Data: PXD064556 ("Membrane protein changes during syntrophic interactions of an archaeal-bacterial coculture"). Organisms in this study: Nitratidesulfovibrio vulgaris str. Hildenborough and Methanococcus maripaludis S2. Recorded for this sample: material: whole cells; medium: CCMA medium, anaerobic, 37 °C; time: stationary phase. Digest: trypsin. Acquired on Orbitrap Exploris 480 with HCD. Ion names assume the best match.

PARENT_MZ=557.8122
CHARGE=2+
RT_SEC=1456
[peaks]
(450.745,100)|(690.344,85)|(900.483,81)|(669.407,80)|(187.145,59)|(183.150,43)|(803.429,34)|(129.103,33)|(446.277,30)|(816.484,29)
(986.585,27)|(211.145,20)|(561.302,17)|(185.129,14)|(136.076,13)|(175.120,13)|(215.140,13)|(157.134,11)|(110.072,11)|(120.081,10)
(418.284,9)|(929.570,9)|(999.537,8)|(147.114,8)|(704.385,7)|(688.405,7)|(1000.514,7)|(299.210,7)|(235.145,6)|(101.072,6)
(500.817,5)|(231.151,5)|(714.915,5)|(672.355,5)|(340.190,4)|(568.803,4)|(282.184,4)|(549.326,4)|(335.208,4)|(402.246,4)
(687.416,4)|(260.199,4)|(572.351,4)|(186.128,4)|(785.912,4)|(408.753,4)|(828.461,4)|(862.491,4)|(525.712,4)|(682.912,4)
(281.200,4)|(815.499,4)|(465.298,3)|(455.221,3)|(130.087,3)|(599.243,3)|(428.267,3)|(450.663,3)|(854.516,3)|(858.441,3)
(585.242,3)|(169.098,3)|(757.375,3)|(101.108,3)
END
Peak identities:
175.120  y(1)
183.150  int LP-CO
187.145  a(2)
211.145  int LP
215.140  b(2)
340.190  int PIE
428.267  y(4)-H2O
446.277  y(4)
450.745  y(8)++
561.302  y(5)
690.344  y(6)
803.429  y(7)
900.483  y(8)
Candidates, best first:
  TLPIEDAVTR, very strong
Molecular formula: C48H83N13O17
Theoretical neutral mass: 1113.6030 Da
Explained intensity: 54%
Organism: Nitratidesulfovibrio vulgaris
Neutral mass: 1113.610 Da
Residues whose order the peaks leave open: T1-L2, A7-T9
Probable co-eluting peptide: KGLFPAVGAVR (2+), giving b(3) 299.210, y(4) 402.246, y(6) 572.351, y(7) 669.407, y(10) 986.585